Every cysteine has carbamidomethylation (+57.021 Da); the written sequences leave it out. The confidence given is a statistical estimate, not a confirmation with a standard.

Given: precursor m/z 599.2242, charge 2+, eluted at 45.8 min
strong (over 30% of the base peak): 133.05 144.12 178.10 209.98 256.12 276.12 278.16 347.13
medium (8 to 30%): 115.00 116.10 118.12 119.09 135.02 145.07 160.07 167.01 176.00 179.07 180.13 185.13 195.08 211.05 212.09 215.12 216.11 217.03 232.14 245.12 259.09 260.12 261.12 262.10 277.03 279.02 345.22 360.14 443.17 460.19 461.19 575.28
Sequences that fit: {"DCALDEDTCV": "90%"}
Mods: only the fixed ones
Chemical formula: C45H72N12O22S2
Matched intensity: 20%
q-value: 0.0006
Observed mass: 1196.434 Da
Stretches of unproven order: D1-C2, E6-T8
Peak identities: 347.13 (b3), 276.12 (b2), 278.16 (y2), 260.12 (y2-H2O), 118.12 (y1), 460.19 (b4), 575.28 (b5)

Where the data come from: Digestion protease: trypsin. Fragmented by HCD. Fragment masses are of low resolution, good to about 0.5 m/z.